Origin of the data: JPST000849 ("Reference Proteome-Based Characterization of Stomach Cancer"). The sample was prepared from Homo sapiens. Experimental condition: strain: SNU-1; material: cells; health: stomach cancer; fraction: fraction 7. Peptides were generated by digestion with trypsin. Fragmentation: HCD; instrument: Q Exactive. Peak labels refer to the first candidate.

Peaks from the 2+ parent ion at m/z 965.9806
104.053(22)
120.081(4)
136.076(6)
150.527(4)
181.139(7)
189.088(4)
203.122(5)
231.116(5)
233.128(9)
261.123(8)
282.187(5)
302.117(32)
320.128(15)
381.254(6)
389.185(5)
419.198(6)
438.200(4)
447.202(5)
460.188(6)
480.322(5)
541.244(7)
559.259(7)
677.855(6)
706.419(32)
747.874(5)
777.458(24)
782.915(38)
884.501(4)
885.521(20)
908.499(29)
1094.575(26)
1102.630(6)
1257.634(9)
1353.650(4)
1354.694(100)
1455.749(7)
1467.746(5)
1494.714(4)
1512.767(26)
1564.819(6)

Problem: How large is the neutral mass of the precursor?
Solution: The expression (m/z − 1.00728) × 2 evaluates to 1929.947 Da.

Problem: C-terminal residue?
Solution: The residue is arginine (R).

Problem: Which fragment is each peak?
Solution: 181.139 [y1]; 282.187 [y2]; 381.254 [y3]; 480.322 [y4]; 706.419 [y6]; 777.458 [y7]; 908.499 [y8]; 1094.575 [y9]; 1257.634 [y10]; 1354.694 [y11]; 677.855 [y11^2]; 1455.749 [y12]; 1512.767 [y13]; 189.088 [b2]; 320.128 [b3]; 419.198 [b4]; 747.874 [y13-H2O^2]; 302.117 [b3-H2O]; 559.259 [b6-H2O]; 203.122 [internal-MV-CO]; 231.116 [internal-MV]; 233.128 [internal-PY-CO]; 261.123 [internal-PY]; 389.185 [internal-TMVG]; 447.202 [internal-PYW]; 104.053 [imm M]; 136.076 [imm Y]

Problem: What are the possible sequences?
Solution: STMVGTPYWMAPEVVTR(+6.02), probability 99%

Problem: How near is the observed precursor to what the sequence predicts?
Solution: Computed m/z 965.9785, giving +2.2 ppm error.

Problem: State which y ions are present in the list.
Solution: y1, y2, y3, y4, y6, y7, y8, y9, y10, y11, y12 and y13.

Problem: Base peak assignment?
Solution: Peak m/z 1354.694 -> y11: the last 11 residues (PYWMAPEVVTR), charge 1+.

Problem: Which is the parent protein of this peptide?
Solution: Serine/threonine-protein kinase PAK 1 (PAK1, Q13153), residues 422 to 438 (shared; other genes: 2).